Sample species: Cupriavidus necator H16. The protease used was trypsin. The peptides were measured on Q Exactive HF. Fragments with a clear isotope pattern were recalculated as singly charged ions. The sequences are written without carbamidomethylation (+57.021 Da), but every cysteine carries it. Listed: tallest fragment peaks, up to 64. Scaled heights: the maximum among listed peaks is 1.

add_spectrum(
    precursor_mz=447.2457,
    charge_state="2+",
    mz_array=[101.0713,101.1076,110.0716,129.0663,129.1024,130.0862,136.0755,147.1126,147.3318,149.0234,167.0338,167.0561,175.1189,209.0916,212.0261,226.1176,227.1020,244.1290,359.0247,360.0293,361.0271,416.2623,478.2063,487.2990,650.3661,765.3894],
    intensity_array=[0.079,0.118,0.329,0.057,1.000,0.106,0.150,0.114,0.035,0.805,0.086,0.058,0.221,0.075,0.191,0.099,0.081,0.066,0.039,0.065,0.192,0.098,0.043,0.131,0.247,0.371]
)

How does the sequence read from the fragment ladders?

Precursor m/z = 447.2457, charge = 2+, neutral mass = 892.477 Da.

The y ladder begins at 19.018 (water plus a proton) and is read from the C-terminus:
y1 175.1189: +156.1011 = R
y(n) 416.2623: +241.1434 = a gap, perhaps L/I + Q
y(n) 487.2990: +71.0367 = A
y(n) 650.3661: +163.0671 = Y
y(n) 765.3894: +115.0233 = D
Step from the last y ion to MH+: 128.09 = K

Result: KDYA<241.1434>R, incomplete where a mass is shown.

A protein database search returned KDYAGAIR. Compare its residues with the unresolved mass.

241.1434: GAI, 241.143 by calculation
Its calculated mass is 892.477 Da, and the precursor gives 892.477.

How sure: 99%
Annotated peaks: y1 175.1189; y4 416.2623; y5 487.2990; y6 650.3661; y7 765.3894; b2 244.1290; b2-H2O 226.1176; b2-NH3 227.1020; a1 101.1076; Imm-Y 136.0755